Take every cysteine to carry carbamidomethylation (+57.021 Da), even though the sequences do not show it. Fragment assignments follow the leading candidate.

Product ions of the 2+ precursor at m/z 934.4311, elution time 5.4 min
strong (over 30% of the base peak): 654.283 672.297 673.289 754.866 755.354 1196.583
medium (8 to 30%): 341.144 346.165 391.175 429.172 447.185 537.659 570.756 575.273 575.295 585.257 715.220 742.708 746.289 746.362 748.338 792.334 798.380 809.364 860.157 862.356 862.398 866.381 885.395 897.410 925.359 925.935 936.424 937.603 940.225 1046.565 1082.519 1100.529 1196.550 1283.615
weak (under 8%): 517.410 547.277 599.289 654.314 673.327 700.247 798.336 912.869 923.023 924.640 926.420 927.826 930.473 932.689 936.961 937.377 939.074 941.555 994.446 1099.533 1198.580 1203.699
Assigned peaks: y4+ 575.295; y6+ 746.362; y10+ 1099.533; y11+ 1196.583; y12+ 1283.615; y14++ 754.866; y15++ 798.380; y16++ 862.398; b6+ 585.257; b7+ 672.297; b11+ 994.446; y10-NH3+ 1082.519; y17-NH3++ 897.410; b7-H2O+ 654.283; p-NH3++ 925.935
Possible peptides:
* GSQSPQSPPGAQGNWNQK | 99%
Mods: none | Molecular formula: C78H118N26O28 | Mass error: -7.1 ppm | Share of listed intensity explained: 40% | Bond coverage: 9 of 17 | From protein: Sperm mitochondrial-associated cysteine-rich protein (Smcp, P15265)

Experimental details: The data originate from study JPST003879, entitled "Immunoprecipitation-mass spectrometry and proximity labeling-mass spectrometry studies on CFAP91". The sample was taken from Mus musculus. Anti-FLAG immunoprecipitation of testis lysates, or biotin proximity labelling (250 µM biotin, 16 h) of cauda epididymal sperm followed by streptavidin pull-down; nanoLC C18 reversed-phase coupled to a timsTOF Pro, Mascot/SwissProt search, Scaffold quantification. Recorded for this sample: method: nanoLC-MS/MS, timsTOF Pro. Digestion of the proteins employed trypsin.